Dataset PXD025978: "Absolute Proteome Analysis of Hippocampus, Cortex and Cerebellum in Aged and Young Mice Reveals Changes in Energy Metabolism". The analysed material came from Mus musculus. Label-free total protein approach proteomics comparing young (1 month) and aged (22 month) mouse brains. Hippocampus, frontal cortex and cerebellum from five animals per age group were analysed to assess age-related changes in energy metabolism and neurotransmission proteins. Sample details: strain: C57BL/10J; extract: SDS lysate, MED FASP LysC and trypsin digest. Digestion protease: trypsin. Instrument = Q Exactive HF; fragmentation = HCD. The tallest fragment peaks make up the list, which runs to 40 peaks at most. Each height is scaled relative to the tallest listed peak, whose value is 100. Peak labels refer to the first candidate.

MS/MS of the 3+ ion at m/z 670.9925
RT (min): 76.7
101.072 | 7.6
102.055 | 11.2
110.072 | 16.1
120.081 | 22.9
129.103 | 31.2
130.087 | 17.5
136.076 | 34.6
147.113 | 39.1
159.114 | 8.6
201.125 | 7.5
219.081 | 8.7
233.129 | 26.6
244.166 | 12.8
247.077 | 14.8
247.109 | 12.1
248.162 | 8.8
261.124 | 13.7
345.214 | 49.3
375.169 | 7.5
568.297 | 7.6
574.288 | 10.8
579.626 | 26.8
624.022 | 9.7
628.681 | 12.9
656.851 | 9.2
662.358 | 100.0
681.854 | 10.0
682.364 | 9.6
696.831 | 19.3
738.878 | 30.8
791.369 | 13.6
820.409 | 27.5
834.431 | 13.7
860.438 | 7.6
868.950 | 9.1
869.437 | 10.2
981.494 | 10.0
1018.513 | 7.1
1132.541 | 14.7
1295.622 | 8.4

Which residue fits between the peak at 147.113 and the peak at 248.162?
Subtraction gives 101.049, which matches the residue mass of threonine (T) (101.048).

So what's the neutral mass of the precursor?
2009.956 Da, calculated as (m/z − 1.00728) × 3.

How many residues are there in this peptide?
Residues: 17.

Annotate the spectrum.
immonium Q	101.072
immonium E	102.055
y1-H2O	129.103
y1-NH3	130.087
immonium Y	136.076
y1	147.113
a2	247.109
y2	248.162
y3	345.214
internal PYN	375.169
y10++	568.297
y6	574.288
y15+++	579.626
y12++	681.854
y13++	738.878
y14++	820.409
y15++	868.950

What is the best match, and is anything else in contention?
[Gln->pyro-Glu]-QYPYNNLYLERGGDPTK
Match probability: 99%